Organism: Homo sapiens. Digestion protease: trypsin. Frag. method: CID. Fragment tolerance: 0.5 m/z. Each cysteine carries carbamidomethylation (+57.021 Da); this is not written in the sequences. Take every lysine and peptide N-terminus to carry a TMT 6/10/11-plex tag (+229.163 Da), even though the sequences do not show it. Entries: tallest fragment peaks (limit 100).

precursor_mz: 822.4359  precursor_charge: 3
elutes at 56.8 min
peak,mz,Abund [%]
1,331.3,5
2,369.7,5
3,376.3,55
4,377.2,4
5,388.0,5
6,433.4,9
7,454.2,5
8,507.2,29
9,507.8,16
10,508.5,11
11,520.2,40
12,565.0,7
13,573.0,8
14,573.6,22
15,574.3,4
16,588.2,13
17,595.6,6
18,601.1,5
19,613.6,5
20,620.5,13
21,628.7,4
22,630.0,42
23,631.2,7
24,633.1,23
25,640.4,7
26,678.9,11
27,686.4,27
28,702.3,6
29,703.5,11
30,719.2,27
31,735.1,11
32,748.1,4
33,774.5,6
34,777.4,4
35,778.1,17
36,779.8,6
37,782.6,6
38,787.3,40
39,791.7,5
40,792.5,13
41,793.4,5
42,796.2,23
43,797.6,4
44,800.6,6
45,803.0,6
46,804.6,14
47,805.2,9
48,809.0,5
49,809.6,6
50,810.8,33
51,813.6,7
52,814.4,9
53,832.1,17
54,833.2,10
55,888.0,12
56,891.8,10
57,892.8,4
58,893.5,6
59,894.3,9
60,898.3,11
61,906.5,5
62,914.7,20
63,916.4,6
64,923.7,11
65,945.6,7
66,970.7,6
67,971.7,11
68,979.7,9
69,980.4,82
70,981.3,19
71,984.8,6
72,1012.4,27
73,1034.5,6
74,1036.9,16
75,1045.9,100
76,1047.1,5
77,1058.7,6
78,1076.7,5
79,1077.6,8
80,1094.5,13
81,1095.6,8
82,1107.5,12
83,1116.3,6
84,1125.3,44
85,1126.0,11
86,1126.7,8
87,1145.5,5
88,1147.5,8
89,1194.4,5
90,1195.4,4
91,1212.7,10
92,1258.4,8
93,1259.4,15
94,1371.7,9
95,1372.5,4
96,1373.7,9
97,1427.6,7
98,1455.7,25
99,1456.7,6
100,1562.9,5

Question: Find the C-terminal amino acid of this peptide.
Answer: Lysine, K.

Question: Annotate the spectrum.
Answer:
376.3,y1 +K
507.2,y2 +M
620.5,y3 +L
792.5,y5 +GD
893.5,y6 +T
980.4,y7 +S
1094.5,y8 +N
601.1,b4
702.3,b5 +T
1145.5,b10
573.6,b10++
1258.4,b11 +L
630.0,b11++
1371.7,b12 +L
686.4,b12++
787.3,b14++ +NS
923.7,b17++ +TGD
1045.9,b19++ +LM
774.5,y5-H2O
1077.6,y8-NH3
814.4,b6-NH3
778.1,b14-H2O++
377.2,y1 13C
793.4,y5 13C
981.3,y7 13C
1095.6,y8 13C
1372.5,b12 13C

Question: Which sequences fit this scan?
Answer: GNEATEGSGLLLNSTGDLMK, 99%

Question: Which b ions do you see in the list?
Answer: b4, b5, b10, b11, b12, b14, b17 and b19.

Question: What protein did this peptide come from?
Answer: Zinc finger FYVE domain-containing protein 9 (ZFYVE9, O95405), residues 524 to 543.

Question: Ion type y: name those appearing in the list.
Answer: y1, y2, y3, y5, y6, y7 and y8.

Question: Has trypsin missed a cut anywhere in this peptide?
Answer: Count: 0.